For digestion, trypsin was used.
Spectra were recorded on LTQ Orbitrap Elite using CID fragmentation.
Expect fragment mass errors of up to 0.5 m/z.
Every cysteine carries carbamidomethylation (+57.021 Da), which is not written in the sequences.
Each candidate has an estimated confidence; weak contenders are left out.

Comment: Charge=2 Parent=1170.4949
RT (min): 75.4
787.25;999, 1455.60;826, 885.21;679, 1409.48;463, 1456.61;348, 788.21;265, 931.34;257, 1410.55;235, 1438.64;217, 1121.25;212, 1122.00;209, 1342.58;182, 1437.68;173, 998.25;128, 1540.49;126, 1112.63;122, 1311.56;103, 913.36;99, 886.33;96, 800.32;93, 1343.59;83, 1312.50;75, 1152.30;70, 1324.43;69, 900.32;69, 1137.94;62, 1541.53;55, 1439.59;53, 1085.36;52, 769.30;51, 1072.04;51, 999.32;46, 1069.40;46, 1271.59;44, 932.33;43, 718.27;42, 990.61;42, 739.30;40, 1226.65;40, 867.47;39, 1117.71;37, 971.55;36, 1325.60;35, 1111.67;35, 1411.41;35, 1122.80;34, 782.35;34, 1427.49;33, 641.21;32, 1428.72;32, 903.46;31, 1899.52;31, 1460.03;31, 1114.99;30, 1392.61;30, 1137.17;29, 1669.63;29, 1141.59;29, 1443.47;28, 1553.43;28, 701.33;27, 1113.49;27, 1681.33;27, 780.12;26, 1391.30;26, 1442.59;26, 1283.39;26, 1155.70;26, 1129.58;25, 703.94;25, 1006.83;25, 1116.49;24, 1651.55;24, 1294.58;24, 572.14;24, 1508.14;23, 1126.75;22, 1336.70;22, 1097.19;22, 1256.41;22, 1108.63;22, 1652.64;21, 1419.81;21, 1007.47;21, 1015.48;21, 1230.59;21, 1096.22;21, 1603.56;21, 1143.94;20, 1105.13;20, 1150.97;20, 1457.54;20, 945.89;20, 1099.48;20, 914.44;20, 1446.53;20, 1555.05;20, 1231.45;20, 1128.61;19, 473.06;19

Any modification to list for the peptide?
Yes, it bears phosphorylation on S15.

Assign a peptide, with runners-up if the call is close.
VDIITEEMPENALPS(+79.97)DEDDK (near certain)

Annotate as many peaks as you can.
782.35 [b7-H2O] | 787.25 [y7-H3PO4] | 800.32 [b7] | 885.21 [y7] | 886.33 [y7+i] | 900.32 [y8-H3PO4] | 903.46 [a8] | 913.36 [b8-H2O] | 914.44 [b8-H2O+i] | 931.34 [b8] | 932.33 [b8+i] | 998.25 [y8] | 999.32 [y8+i] | 1006.83 [y17^2] | 1069.40 [y9] | 1085.36 [y10-H3PO4] | 1271.59 [b11] | 1311.56 [y12-H3PO4] | 1342.58 [b12] | 1343.59 [b12+i] | 1409.48 [y12] | 1410.55 [y12+i] | 1437.68 [b13-H2O] | 1438.64 [b13-NH3] | 1439.59 [b13-NH3+i] | 1442.59 [y13-H3PO4] | 1443.47 [y13-H3PO4+i] | 1455.60 [b13] | 1456.61 [b13+i] | 1540.49 [y13] | 1541.53 [y13+i] | 1651.55 [y14-H2O] | 1652.64 [y14-H2O+i] | 1669.63 [y14]

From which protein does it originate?
AP-3 complex subunit delta-1 (Ap3d1, O54774), residues 770 to 789.

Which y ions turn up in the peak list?
y7, y8, y9, y12, y13, y14 and y17.